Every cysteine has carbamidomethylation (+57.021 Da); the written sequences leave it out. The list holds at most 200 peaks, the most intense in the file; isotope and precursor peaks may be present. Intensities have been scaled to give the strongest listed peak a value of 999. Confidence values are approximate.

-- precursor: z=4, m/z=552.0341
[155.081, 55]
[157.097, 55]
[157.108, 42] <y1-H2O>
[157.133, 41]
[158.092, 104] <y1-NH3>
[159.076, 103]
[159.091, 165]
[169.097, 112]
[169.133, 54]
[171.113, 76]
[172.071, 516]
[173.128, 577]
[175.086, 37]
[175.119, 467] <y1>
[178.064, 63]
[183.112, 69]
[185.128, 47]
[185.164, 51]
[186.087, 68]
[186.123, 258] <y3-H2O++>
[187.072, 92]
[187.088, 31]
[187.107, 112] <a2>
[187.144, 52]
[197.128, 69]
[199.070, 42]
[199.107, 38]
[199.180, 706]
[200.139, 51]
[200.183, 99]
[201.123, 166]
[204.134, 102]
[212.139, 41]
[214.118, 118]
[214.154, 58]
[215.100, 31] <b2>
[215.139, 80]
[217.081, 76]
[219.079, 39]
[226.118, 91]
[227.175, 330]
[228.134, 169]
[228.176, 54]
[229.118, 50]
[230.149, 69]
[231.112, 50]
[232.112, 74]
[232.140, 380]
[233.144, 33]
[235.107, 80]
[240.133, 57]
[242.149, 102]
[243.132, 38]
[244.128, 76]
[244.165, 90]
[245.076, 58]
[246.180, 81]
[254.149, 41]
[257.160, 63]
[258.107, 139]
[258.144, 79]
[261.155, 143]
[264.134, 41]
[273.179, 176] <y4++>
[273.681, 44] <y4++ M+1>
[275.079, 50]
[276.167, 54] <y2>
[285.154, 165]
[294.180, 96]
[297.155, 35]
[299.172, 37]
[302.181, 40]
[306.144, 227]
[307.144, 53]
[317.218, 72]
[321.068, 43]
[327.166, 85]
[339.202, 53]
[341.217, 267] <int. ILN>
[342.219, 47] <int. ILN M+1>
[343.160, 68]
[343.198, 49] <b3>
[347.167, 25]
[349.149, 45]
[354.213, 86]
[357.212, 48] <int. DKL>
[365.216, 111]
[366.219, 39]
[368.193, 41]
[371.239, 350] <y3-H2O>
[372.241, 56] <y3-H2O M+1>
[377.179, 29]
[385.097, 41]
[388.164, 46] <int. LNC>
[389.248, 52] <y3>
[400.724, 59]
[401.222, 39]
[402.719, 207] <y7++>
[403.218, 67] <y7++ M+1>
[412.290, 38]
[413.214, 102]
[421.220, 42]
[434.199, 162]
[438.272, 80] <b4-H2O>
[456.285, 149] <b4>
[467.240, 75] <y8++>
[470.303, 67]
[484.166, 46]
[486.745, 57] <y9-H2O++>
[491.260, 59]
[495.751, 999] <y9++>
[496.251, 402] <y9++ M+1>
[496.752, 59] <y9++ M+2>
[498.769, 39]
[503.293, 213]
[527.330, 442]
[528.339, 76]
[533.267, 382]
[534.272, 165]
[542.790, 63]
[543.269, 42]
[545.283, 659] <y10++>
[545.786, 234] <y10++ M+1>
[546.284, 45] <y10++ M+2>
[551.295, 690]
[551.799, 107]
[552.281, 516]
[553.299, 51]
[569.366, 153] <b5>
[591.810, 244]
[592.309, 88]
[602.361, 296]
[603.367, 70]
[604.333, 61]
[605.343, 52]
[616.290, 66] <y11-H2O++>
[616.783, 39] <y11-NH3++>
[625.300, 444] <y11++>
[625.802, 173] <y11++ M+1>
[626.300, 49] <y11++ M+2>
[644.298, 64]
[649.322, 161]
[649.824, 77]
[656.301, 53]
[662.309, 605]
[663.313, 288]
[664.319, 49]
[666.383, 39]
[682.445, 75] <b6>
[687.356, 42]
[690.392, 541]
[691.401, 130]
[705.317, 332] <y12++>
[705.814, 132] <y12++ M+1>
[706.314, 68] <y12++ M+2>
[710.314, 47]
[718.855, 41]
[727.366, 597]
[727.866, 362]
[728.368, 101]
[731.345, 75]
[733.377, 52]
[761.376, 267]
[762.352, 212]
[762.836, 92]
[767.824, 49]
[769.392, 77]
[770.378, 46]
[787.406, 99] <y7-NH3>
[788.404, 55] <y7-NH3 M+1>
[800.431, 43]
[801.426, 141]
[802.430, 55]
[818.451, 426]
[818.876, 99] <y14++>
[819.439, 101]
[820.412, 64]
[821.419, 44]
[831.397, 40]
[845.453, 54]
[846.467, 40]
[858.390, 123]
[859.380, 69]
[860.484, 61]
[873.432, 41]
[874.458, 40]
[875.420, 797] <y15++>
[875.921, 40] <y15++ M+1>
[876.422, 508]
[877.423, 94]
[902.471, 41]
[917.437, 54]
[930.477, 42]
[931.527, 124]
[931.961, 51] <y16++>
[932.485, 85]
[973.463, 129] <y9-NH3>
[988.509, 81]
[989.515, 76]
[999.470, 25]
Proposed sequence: VDKLILNCCVGESGDRLTR - high, 99%
Modifications: only the fixed ones | Error: +1.4 ppm | Bond coverage: 15 of 18 | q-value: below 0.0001 | Source protein: 50S ribosomal protein L5, chloroplastic (PTTT1_LOCUS32533, A0A8J9SAR4) | Position in protein: 14-32 | Species: Phaeodactylum tricornutum | Observed mass: 2204.107 Da

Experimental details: This one is from Phaeodactylum tricornutum. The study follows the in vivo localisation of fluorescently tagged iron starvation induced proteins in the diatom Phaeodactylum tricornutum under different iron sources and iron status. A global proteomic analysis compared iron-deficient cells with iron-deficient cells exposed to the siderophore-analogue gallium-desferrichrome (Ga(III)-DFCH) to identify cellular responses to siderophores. Experimental condition: material: cells. enzyme=trypsin. Analysis was carried out on Q Exactive Plus.